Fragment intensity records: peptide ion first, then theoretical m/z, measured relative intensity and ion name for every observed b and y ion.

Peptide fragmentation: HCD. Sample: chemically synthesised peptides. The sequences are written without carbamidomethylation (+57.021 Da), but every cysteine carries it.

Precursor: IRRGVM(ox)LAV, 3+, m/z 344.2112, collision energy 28
365.213:100 b6 2+
291.695:42 b5 2+
421.755:38 b7 2+
118.086:25 y1
457.274:16 b8 2+
189.123:4 y2
729.419:2 b6
242.161:1 b4 2+
582.383:1 b5

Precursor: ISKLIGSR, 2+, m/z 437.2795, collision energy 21
337.221:100 y6 2+
545.341:77 y5
380.737:77 y7 2+
432.257:63 y4
673.436:34 y6
319.172:29 y3
760.468:26 y7
442.302:24 b4
201.123:19 b2
175.119:17 y1
329.218:13 b3
555.386:11 b5

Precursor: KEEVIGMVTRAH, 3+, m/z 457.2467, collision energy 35
156.077:100 y1
484.263:69 y4
771.393:56 y7
583.331:53 y5
486.256:22 b4
714.372:17 y6
656.361:14 b6
292.169:13 y5 2+
884.477:12 y8
383.215:8 y3
386.200:8 y7 2+
258.145:7 b2
227.114:7 y2
787.402:7 b7
357.689:6 y6 2+
387.187:5 b3
242.635:4 y4 2+
983.545:4 y9
442.742:3 y8 2+
556.798:2 y10 2+
886.470:2 b8

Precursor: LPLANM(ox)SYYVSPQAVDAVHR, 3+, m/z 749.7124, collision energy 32
992.527:100 y9
767.416:91 y7
496.767:82 y9 2+
597.310:51 y5
696.379:47 y6
482.283:44 y4
1079.559:41 y10
906.439:37 b8
1069.502:30 b9
895.474:29 y8
175.119:21 y1
540.283:19 y10 2+
743.376:15 b7
312.178:13 y2
1168.571:11 b10
1178.628:9 y11
411.246:8 y3
1255.603:8 b11
211.144:8 b2
656.344:7 b6
448.241:6 y8 2+
509.308:5 b5
324.228:3 b3
395.265:3 b4
1341.691:3 y12
348.693:2 y6 2+
241.645:1 y4 2+

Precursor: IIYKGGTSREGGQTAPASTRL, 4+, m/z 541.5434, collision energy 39
644.373:100 y6
547.320:35 y5
322.690:30 y6 2+
227.175:24 b2
476.283:24 y4
823.416:11 y17 2+
674.354:11 b13 2+
132.102:10 y1
715.871:6 y14 2+
610.325:6 b12 2+
724.878:4 b14 2+
389.251:3 y3
390.239:3 b3
530.273:2 y16 3+
715.410:2 y7

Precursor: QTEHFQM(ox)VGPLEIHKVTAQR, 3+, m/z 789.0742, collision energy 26
839.485:100 y7
702.426:97 y6
574.331:83 y5
420.246:78 y7 2+
935.504:58 y16 2+
674.888:56 y12 2+
476.788:45 y8 2+
475.262:42 y4
707.327:40 b12 2+
1004.033:39 y17 2+
861.970:37 y15 2+
643.283:29 b5
797.940:24 y14 2+
896.446:22 b15 2+
952.569:21 y8
496.215:19 b4
646.378:17 y11 2+
541.309:17 y9 2+
1017.446:16 b8
1068.555:16 y18 2+
537.737:16 b9 2+
1413.647:15 b12
1074.467:15 b9
1081.611:13 y9
724.423:13 y13 2+
175.119:12 y1
642.806:11 b11 2+

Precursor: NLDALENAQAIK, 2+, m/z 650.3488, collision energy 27
1072.563:100 y10
228.134:84 b2
773.415:60 y7
886.499:44 y8
957.536:40 y9
343.161:33 b3
414.198:32 b4
644.373:27 y6
147.113:17 y1
331.234:13 y3
530.330:9 y5
459.293:9 y4
527.282:9 b5
260.197:7 y2
656.325:3 b6
1040.501:3 b10
841.405:2 b8
593.327:2 y11 2+
443.753:2 y8 2+
536.785:1 y10 2+
1153.585:1 b11
969.464:1 b9
1185.647:1 y11
479.272:1 y9 2+
770.368:1 b7
387.211:1 y7 2+

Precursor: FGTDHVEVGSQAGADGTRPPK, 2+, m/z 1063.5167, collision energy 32
1469.734:100 y15
1241.623:100 y13
655.389:84 y6
657.299:71 b6
853.434:66 y17 2+
786.342:56 b7
1340.692:51 y14
558.231:50 b5
885.410:49 b8
1568.803:43 y16
1471.645:30 b15
341.218:24 y3
898.474:21 y9
1184.602:20 y12
893.411:17 b18 2+
1785.815:15 b18
989.982:15 y20 2+
969.511:14 y10
942.432:12 b9
1097.570:11 y11
1228.559:11 b12
1157.522:11 b11
961.472:6 y19 2+
1029.464:6 b10
497.319:5 y4
770.416:5 y7
910.948:5 y18 2+
205.097:4 b2
841.453:4 y8

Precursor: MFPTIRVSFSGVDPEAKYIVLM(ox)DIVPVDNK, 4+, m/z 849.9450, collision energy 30
572.304:100 y5
1159.601:50 y21 2+
1159.603:50 y10
980.527:37 y17 2+
671.372:34 y6
1040.221:31 y28 3+
580.305:31 y10 2+
279.116:24 b2
899.483:20 y8
261.156:18 y2
1046.519:14 y9
147.113:11 y1
1322.693:6 b12
932.000:6 y16 2+
1437.719:6 b13
1119.585:5 b20 2+
932.502:5 b8
832.411:5 b15 2+
784.456:5 y7
867.479:4 y15 2+